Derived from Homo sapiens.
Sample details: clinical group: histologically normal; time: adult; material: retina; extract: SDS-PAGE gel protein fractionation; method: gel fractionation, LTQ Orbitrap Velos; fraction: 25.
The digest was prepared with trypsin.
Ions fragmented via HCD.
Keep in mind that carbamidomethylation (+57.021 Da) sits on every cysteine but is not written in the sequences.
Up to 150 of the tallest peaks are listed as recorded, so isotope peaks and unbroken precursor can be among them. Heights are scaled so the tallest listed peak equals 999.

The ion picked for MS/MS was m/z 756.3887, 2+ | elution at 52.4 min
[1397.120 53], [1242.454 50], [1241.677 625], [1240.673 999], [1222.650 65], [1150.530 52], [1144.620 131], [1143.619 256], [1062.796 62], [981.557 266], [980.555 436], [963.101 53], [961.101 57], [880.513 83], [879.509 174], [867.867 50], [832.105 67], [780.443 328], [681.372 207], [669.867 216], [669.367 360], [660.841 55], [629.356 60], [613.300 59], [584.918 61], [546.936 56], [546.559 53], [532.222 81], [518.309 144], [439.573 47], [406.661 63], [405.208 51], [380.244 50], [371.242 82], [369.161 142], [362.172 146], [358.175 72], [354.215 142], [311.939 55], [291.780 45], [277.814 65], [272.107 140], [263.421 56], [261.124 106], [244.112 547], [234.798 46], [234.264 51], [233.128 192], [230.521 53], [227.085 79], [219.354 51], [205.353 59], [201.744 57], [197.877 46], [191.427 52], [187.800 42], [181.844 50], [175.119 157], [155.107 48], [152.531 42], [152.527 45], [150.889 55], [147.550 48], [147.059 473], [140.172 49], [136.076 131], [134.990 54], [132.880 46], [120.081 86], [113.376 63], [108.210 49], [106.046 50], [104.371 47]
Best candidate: (+43.01)-MPPYTVVYFPVR
Confidence: 0.99
Other candidates: none
Elemental formula: C73H106N16O17S | Calculated monoisotopic mass: 1510.7643 Da | Explained intensity: 73% | Bond coverage: 10 of 11 | Measured neutral mass: 1510.763 Da | Order not shown by the fragments: P10-V11
Annotated peaks:
| m/z | ion |
|---|---|
| 120.08 | imm(F) |
| 136.08 | imm(Y) |
| 147.06 | a1 |
| 175.12 | y1 |
| 233.13 | internal-PY-CO |
| 244.11 | a2 |
| 261.12 | internal-PY |
| 272.11 | b2 |
| 354.22 | y3-NH3 |
| 358.18 | internal-PPY |
| 362.17 | internal-PYT |
| 369.16 | b3 |
| 371.24 | y3 |
| 518.31 | y4 |
| 532.22 | b4 |
| 669.37 | y11++ |
| 669.87 | y11++ 13C |
| 681.37 | y5 |
| 780.44 | y6 |
| 879.51 | y7 |
| 880.51 | y7 13C |
| 980.56 | y8 |
| 981.56 | y8 13C |
| 1143.62 | y9 |
| 1144.62 | y9 13C |
| 1240.67 | y10 |
| 1241.68 | y10 13C |